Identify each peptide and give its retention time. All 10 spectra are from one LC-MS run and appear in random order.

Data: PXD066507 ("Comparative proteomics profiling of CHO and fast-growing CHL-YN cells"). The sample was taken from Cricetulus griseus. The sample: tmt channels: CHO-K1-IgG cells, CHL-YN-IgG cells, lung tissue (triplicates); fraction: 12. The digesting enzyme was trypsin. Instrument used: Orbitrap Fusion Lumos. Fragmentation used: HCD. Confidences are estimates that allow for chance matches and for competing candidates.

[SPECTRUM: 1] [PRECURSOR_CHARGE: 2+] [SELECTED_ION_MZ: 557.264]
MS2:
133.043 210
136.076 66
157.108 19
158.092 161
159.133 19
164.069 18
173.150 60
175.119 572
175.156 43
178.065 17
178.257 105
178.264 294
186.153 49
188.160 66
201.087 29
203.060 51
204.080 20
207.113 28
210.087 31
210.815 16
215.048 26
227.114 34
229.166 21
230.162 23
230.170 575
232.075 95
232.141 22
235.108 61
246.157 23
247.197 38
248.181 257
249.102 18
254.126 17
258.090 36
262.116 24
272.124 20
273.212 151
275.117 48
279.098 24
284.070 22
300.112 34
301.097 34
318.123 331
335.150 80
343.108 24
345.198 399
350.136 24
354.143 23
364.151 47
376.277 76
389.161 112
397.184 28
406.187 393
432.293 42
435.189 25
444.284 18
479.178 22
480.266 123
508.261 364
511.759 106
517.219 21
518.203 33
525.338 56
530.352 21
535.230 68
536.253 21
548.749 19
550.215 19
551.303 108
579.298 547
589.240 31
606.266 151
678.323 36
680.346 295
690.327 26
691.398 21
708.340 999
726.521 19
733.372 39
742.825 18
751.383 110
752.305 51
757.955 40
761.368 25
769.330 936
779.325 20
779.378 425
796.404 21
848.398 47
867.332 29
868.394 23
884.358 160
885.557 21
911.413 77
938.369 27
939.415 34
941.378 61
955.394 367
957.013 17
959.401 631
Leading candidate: [+229.1629]-DYAEAC[+57.0215]R [0.99]
Fragment matches:
708.340: b4
769.330: y6
230.170: intact tag
175.119: y1
579.298: b3
779.378: b5
345.198: b1
406.187: y3
508.261: b2
318.123: y2-NH3
680.346: a4
133.043: imm(C(cam))
158.092: y1-NH3
606.266: y5
480.266: a2
389.161: y3-NH3
751.383: a5
551.303: a3
232.075: internal-AC[+57.0215]
335.150: y2
911.413: a6
535.230: y4
136.076: imm(Y)
235.108: internal-YA
752.305: y6-NH3
364.151: internal-YAE
939.415: b6
518.203: y4-NH3
589.240: y5-NH3
201.087: internal-AE
207.113: internal-YA-CO
690.327: b4-H2O
435.189: internal-YAEA
761.368: b5-H2O
517.219: y4-H2O
272.124: internal-AEA
204.080: internal-AC[+57.0215]-CO
157.108: y1-H2O
548.749: precursor-NH3²⁺
Retention time: 26.3 min

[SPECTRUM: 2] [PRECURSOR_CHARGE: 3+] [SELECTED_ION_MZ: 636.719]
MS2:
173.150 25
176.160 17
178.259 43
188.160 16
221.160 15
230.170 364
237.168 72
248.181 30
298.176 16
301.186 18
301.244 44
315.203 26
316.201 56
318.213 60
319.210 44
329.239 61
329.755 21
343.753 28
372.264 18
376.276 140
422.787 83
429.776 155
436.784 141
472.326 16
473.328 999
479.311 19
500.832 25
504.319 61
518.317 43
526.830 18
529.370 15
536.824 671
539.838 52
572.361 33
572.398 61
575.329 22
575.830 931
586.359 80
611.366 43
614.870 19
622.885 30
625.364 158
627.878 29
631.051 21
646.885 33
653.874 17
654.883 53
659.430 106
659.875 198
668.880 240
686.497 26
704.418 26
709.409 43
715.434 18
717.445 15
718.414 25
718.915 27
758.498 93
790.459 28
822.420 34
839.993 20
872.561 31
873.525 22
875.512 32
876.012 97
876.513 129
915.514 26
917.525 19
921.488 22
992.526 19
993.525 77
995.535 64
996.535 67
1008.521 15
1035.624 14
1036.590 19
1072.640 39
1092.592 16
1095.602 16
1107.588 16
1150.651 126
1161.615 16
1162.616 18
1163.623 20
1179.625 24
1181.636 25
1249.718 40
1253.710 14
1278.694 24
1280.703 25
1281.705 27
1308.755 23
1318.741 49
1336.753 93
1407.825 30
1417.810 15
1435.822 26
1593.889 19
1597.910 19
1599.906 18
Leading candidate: [+229.1629]-VK[+229.1629]GEYDVSVPK[+229.1629] [0.99]
Fragment matches:
473.328: y2
575.830: b6²⁺
230.170: intact tag
668.880: b8²⁺
659.875: b8-H2O²⁺
625.364: b7²⁺
436.784: b4²⁺
376.276: y1
1150.651: b6
659.430: y4
1336.753: b8
758.498: y5
237.168: y2²⁺
329.239: b1
572.398: y3
1318.741: b8-H2O
301.244: a1
518.317: b5²⁺
709.409: b9-H2O²⁺
1249.718: b7
872.561: b4
1407.825: a9
343.753: b2²⁺
790.459: y10²⁺
718.915: b9²⁺ isotope
1435.822: b9
686.497: b2
718.414: b9²⁺
1308.755: a8
873.525: y6
1036.590: y7
372.264: b3²⁺
1417.810: b9-H2O
1035.624: b5
Retention time: 47.9 min

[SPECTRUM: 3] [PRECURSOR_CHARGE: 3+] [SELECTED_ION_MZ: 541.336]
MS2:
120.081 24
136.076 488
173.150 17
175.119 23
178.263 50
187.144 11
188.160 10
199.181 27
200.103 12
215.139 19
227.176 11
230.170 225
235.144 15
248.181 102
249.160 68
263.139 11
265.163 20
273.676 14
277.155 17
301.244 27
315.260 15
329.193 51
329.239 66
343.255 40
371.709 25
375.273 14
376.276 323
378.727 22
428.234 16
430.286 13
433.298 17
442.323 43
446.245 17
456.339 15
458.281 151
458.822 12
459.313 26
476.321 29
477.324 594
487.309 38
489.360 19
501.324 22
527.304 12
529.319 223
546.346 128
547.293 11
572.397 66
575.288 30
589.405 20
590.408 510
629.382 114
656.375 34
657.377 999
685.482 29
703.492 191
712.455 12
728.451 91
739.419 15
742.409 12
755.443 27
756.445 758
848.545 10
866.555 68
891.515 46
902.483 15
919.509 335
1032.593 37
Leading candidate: [+229.1629]-VEAQVYILTK[+229.1629] [0.99]
Fragment matches:
657.377: b4
756.445: b5
477.324: y2
590.408: y3
136.076: imm(Y)
919.509: b6
376.276: y1
230.170: intact tag
529.319: b3
703.492: y4
458.281: b2
629.382: a4
728.451: a5
249.160: internal-YI-CO
866.555: y5
329.239: b1
572.397: y3-H2O
891.515: a6
1032.593: b7
685.482: y4-H2O
301.244: a1
199.181: internal-IL-CO
459.313: y2-H2O
501.324: a3
215.139: internal-LT
277.155: internal-YI
235.144: internal-VY-CO
902.483: b6-NH3
739.419: b5-NH3
430.286: a2
200.103: internal-AQ
263.139: internal-VY
227.176: internal-IL
187.144: internal-LT-CO
848.545: y5-H2O
Retention time: 62.3 min

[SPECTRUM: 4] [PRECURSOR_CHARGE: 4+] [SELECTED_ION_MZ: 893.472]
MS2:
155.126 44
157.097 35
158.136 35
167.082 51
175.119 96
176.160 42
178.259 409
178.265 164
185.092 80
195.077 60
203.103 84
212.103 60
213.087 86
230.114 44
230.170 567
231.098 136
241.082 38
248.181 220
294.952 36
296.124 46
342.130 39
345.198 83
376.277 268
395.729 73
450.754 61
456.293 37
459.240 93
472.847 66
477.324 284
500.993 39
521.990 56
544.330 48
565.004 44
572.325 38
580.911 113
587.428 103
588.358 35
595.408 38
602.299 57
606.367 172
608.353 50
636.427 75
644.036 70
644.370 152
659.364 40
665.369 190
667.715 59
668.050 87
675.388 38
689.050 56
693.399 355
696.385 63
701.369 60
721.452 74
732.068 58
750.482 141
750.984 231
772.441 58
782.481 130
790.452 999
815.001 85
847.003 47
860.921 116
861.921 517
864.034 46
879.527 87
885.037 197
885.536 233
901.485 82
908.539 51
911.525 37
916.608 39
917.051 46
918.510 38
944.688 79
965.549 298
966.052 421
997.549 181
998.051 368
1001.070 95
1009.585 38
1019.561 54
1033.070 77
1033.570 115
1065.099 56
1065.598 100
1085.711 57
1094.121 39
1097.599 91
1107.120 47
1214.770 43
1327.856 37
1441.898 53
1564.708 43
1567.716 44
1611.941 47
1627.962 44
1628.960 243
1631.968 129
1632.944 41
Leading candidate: [+229.1629]-K[+229.1629]K[+229.1629]PFM[+15.9949]LDEEGDAQTEETQPSETK[+229.1629] [0.99]
Fragment matches:
790.452: y5
230.170: intact tag
998.051: b11²⁺ isotope
693.399: y4
477.324: y2
376.277: y1
665.369: b11³⁺
997.549: b11²⁺
606.367: y3
782.481: b7²⁺
1033.570: b12²⁺ isotope
587.428: b1
901.485: y6-NH3
944.688: b2
1033.070: b12²⁺
395.729: y5²⁺
472.847: b2²⁺
450.754: y6-H2O²⁺
772.441: y5-H2O
521.990: b7³⁺
689.050: b12³⁺
1019.561: y7
847.003: b8²⁺
565.004: b8³⁺
675.388: y4-H2O
918.510: y6
911.525: b9²⁺
588.358: y3-H2O
Retention time: 47.0 min

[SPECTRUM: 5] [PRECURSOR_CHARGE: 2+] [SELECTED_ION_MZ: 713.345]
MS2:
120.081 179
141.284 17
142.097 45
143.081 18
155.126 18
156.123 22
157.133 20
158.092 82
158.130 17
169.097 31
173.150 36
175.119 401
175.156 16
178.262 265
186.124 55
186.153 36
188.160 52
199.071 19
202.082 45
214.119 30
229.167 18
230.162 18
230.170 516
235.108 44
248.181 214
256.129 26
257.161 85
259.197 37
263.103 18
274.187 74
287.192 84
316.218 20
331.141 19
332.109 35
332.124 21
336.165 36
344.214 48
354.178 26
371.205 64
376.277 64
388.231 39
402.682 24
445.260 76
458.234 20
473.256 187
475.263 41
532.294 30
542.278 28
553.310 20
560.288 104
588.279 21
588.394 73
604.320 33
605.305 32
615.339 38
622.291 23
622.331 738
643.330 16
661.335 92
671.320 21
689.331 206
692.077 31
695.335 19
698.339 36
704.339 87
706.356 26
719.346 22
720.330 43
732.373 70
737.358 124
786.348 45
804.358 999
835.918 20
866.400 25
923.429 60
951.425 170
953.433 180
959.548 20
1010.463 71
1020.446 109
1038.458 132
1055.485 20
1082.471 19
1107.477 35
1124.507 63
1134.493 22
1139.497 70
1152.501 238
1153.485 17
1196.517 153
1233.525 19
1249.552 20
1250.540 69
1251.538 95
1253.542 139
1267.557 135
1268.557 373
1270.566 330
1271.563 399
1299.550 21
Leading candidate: [+229.1629]-GGESEDFSNVR [0.99]
Fragment matches:
804.358: b6
622.331: y5
230.170: intact tag
175.119: y1
1152.501: b9
689.331: b5
473.256: b3
953.433: y8
120.081: imm(F)
951.425: b7
1038.458: b8
737.358: y6
1020.446: b8-H2O
560.288: b4
661.335: a5
704.339: precursor-H2O²⁺
257.161: y2-NH3
287.192: b1
158.092: y1-NH3
445.260: a3
274.187: y2
1010.463: a8
1139.497: y10
371.205: y3-NH3
1124.507: a9
923.429: a7
186.124: internal-NV-CO
344.214: b2
786.348: b6-H2O
202.082: internal-SN
235.108: internal-FS
720.330: y6-NH3
475.263: y4
388.231: y3
259.197: a1
332.109: internal-SED
604.320: y5-H2O
605.305: y5-NH3
532.294: a4
214.119: internal-NV
542.278: b4-H2O
866.400: y7
719.346: y6-H2O
1134.493: b9-H2O
671.320: b5-H2O
316.218: a2
458.234: y4-NH3
1082.471: y9
263.103: internal-DF
Retention time: 36.3 min

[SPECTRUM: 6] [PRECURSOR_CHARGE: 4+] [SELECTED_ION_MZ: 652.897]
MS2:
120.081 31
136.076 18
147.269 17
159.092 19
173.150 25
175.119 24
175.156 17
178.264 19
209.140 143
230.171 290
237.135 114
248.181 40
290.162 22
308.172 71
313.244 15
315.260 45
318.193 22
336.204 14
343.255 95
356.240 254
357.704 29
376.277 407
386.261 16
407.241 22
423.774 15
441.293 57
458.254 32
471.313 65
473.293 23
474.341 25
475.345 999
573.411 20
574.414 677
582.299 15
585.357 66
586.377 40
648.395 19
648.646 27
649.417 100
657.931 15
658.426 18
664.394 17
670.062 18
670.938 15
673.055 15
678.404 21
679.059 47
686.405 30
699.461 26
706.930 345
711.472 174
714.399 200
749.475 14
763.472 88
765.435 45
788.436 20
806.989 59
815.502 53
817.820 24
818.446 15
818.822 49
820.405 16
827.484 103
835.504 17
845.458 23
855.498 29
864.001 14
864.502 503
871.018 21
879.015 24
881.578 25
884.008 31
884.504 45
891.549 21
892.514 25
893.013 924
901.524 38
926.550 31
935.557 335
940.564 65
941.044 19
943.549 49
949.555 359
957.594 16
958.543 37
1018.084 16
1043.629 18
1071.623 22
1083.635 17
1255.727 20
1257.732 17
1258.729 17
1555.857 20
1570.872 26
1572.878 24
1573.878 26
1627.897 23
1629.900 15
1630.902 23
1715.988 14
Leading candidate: [+229.1629]-LQNEILK[+229.1629]DLSDGIHVVK[+229.1629] [0.99]
Fragment matches:
475.345: y2
893.013: b12²⁺
574.414: y3
864.502: b11²⁺
376.277: y1
949.555: b13²⁺
706.930: b8²⁺
230.171: intact tag
356.240: y4²⁺
714.399: b4
711.472: y4
209.140: internal-HV-CO
237.135: internal-HV
827.484: b5
649.417: b7²⁺
343.255: b1
763.472: b9²⁺
308.172: internal-GIH
585.357: b3
471.313: b2
940.564: b6
806.989: b10²⁺
441.293: y6²⁺
679.059: b14³⁺
884.504: b12-NH3²⁺
315.260: a1
586.377: internal-LK[+229.1629]D
884.008: b12-H2O²⁺
686.405: a4
855.498: b11-H2O²⁺
648.646: precursor-NH3⁴⁺
699.461: internal-ILK[+229.1629]D
881.578: y6
473.293: internal-K[+229.1629]D
407.241: internal-GIHV
891.549: y12²⁺
941.044: b13-NH3²⁺
648.395: precursor-H2O⁴⁺
1083.635: y8
1018.084: b14²⁺
336.204: internal-HVV
Retention time: 70.7 min

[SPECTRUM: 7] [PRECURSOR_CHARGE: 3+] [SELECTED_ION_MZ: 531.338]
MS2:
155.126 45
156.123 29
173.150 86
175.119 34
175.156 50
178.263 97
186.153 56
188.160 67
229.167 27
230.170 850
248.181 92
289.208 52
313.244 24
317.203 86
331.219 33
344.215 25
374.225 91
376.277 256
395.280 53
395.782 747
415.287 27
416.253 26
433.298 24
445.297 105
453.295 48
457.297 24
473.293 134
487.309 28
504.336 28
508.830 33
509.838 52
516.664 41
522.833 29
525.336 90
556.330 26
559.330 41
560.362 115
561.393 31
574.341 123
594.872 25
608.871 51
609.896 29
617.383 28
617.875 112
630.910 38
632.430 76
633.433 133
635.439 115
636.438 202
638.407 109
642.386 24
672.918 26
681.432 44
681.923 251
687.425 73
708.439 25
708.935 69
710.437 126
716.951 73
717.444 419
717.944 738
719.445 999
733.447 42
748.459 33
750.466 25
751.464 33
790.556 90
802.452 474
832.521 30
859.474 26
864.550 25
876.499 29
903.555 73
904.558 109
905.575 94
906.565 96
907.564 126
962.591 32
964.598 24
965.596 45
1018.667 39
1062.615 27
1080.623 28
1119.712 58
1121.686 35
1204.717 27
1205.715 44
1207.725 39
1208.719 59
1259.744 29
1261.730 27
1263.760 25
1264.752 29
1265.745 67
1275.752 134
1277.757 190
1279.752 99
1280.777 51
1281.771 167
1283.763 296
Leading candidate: [+229.1629]-SGVTLDGK[+229.1629]K[+229.1629] [0.99]
Fragment matches:
230.170: intact tag
395.782: y3²⁺
802.452: b6
376.277: y1
473.293: b3
574.341: b4
560.362: y6²⁺
638.407: y8²⁺
445.297: a3
905.575: y4
374.225: b2
525.336: precursor-H2O³⁺
790.556: y3
317.203: b1
687.425: b5
1119.712: y6
509.838: y5²⁺
289.208: a1
608.871: b8²⁺
453.295: y4²⁺
1018.667: y5
609.896: y7²⁺
859.474: b7
556.330: b4-H2O
Retention time: 39.6 min

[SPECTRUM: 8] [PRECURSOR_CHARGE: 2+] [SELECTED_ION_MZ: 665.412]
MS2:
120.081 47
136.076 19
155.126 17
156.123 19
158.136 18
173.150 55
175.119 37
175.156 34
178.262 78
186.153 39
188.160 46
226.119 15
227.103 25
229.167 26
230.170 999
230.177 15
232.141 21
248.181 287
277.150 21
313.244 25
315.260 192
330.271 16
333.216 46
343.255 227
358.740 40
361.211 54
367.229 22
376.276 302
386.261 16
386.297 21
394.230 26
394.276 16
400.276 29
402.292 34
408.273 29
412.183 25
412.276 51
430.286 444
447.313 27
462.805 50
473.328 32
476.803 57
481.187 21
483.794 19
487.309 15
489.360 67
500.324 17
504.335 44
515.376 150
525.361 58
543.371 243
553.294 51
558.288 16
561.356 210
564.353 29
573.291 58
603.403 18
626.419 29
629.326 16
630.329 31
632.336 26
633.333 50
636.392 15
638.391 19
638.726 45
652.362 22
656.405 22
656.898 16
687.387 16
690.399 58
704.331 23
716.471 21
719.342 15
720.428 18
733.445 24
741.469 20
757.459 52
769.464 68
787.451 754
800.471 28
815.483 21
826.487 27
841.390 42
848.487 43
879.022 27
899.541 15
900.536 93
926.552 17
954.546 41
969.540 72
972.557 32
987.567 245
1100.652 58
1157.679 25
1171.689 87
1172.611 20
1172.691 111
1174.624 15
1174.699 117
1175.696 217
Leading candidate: [+229.1629]-ISLPEGQK[+229.1629] [0.99]
Fragment matches:
230.170: intact tag
787.451: y5
430.286: b2
376.276: y1
987.567: y7
543.371: b3
343.255: b1
561.356: y3
315.260: a1
515.376: a3
900.536: y6
769.464: b5
525.361: b3-H2O
690.399: y4
412.276: b2-H2O
504.335: y2
954.546: b7
402.292: a2
826.487: b6
394.230: y5²⁺
227.103: internal-PE
412.183: internal-PEGQ
656.405: precursor-H2O²⁺
741.469: a5
926.552: a7
656.898: precursor-NH3²⁺
487.309: y2-NH3
Retention time: 50.1 min

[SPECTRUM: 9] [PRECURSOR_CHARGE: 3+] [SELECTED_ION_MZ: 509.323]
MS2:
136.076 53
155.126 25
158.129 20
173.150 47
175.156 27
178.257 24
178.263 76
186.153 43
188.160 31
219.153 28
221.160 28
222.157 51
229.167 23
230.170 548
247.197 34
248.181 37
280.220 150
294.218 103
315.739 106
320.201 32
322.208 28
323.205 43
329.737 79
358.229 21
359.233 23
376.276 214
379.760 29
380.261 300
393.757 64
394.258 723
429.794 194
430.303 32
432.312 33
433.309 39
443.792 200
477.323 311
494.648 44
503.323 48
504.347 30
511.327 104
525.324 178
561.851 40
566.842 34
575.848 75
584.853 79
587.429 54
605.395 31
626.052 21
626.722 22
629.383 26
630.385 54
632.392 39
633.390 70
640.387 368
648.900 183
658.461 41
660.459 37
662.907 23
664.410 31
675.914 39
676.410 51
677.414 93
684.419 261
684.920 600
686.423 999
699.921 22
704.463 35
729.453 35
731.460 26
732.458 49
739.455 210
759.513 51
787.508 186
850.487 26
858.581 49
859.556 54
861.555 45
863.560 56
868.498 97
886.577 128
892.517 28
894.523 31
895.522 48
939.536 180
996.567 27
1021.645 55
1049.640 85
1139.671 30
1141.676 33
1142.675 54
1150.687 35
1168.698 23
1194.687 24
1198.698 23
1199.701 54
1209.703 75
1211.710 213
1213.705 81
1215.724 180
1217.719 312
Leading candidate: [+229.1629]-K[+229.1629]AEVYTK[+229.1629] [0.99]
Fragment matches:
394.258: b3²⁺
230.170: intact tag
640.387: y3
477.323: y2
376.276: y1
739.455: y4
443.792: b4²⁺
787.508: b3
939.536: y6
525.324: b5²⁺
886.577: b4
294.218: b1²⁺
868.498: y5
1049.640: b5
329.737: b2²⁺
575.848: b6²⁺
1021.645: a5
587.429: b1
136.076: imm(Y)
759.513: a3
858.581: a4
503.323: precursor-H2O³⁺
658.461: b2
1150.687: b6
566.842: b6-H2O²⁺
850.487: y5-H2O
Retention time: 36.0 min

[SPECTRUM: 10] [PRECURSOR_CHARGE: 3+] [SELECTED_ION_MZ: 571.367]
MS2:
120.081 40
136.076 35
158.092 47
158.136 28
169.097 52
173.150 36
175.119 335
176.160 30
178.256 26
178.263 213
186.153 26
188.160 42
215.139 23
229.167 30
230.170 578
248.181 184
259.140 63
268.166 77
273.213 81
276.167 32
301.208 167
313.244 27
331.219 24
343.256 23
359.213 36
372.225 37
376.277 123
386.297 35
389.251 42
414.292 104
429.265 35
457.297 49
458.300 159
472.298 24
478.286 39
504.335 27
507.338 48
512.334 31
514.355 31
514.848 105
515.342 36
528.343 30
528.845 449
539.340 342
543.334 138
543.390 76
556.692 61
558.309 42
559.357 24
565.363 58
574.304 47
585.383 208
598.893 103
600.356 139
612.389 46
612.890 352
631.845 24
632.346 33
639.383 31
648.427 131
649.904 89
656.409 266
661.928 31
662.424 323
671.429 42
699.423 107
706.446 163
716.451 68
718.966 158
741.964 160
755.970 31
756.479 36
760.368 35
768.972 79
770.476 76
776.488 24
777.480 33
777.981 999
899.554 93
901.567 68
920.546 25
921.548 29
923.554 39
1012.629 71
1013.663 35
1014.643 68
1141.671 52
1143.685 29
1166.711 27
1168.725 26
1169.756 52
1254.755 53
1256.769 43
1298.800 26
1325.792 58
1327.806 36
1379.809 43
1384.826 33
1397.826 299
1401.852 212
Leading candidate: [+229.1629]-ALEGVK[+229.1629]PAVLTR [0.99]
Fragment matches:
230.170: intact tag
528.845: b6²⁺
612.890: b8²⁺
175.119: y1
662.424: b9²⁺
656.409: y6
585.383: y9²⁺
301.208: b1
706.446: y11²⁺
718.966: b10²⁺
600.356: b4
543.334: b3
699.423: b5
414.292: b2
649.904: y10²⁺
273.213: a1
268.166: internal-PAV
259.140: y2-NH3
565.363: precursor-H2O³⁺
1169.756: y9
507.338: y7²⁺
158.092: y1-NH3
389.251: y3
671.429: a5
372.225: y3-NH3
515.342: a3
386.297: a2
1013.663: y7
276.167: y2
639.383: y6-NH3
514.355: internal-GVK[+229.1629]
1298.800: y10
559.357: y5
Retention time: 52.2 min